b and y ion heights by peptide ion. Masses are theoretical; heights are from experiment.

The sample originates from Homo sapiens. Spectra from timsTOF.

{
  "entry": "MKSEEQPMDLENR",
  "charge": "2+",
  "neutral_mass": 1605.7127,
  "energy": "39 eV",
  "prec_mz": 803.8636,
  "masses": [418.204, 476.217, 531.289, 605.260, 646.315, 733.319, 830.371, 874.409, 1002.467, 1131.510, 1347.584],
  "heights": [84, 47, 45, 58, 51, 95, 100, 65, 49, 56, 51],
  "ion": ["y3", "b4", "y4", "b5", "y5", "b6", "b7", "y7", "y8", "y9", "y11"]
}

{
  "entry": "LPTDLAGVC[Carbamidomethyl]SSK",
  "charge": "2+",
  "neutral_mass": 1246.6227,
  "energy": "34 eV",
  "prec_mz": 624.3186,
  "masses": [211.144, 312.192, 427.219, 481.208, 637.297, 708.334, 821.419, 936.445, 1037.493, 1134.546],
  "heights": [75, 54, 82, 100, 61, 68, 79, 41, 38, 88],
  "ion": ["b2", "b3", "b4", "y4", "y6", "y7", "y8", "y9", "y10", "y11"]
}

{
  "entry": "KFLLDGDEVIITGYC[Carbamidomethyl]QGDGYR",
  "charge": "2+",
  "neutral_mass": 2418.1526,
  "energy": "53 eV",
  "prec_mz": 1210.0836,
  "masses": [389.255, 395.204, 502.339, 617.366, 855.341, 1017.525, 1130.609, 1176.474, 1243.693, 1289.558],
  "heights": [69, 56, 77, 100, 27, 12, 47, 59, 12, 49],
  "ion": ["b3", "y3", "b4", "b5", "y7", "b9", "b10", "y10", "b11", "y11"]
}

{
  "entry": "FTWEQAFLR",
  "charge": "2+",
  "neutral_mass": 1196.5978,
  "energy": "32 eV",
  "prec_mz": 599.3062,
  "masses": [435.271, 506.309, 634.367, 763.410, 949.489, 1050.537],
  "heights": [39, 51, 49, 100, 33, 16],
  "ion": ["y3", "y4", "y5", "y6", "y7", "y8"]
}

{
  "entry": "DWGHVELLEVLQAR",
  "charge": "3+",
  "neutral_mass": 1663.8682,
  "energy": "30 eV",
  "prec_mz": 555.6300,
  "masses": [293.687, 374.215, 487.299, 496.194, 586.367, 715.410, 724.305, 837.389, 950.473, 1070.620, 1079.516, 1178.584],
  "heights": [95, 64, 43, 61, 84, 36, 100, 47, 86, 34, 40, 66],
  "ion": ["y5^2", "y3", "y4", "b4", "y5", "y6", "b6", "b7", "b8", "y9", "b9", "b10"]
}

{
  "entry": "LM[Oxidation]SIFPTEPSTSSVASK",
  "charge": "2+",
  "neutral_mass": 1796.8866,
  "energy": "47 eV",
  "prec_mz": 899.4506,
  "masses": [305.182, 348.159, 404.250, 491.282, 705.364, 766.394, 806.412, 1032.507, 1093.537],
  "heights": [100, 33, 58, 50, 56, 18, 66, 32, 11],
  "ion": ["y3", "b3", "y4", "y5", "b6", "y8", "b7", "b9", "y11"]
}

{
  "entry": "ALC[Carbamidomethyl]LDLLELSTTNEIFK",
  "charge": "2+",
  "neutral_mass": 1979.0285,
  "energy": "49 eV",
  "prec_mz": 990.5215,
  "masses": [185.128, 345.159, 536.308, 573.270, 650.351, 686.354, 751.398, 799.438, 928.481, 939.478, 1041.565, 1052.562, 1181.605, 1294.689, 1522.800],
  "heights": [77, 46, 100, 47, 21, 50, 65, 46, 21, 45, 39, 53, 69, 60, 56],
  "ion": ["b2", "b3", "y4", "b5", "y5", "b6", "y6", "b7", "b8", "y8", "b9", "y9", "y10", "y11", "y13"]
}

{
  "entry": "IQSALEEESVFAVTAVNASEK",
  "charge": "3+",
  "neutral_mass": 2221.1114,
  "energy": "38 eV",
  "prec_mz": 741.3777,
  "masses": [242.150, 400.219, 513.303, 548.267, 642.346, 647.336, 718.373, 771.388, 819.421, 918.489, 987.463, 989.526, 1086.531, 1136.595, 1304.637],
  "heights": [100, 74, 65, 73, 47, 59, 66, 65, 89, 45, 34, 40, 35, 53, 29],
  "ion": ["b2", "b4", "b5", "y5", "b6", "y6", "y7", "b7", "y8", "y9", "b9", "y10", "b10", "y11", "b12"]
}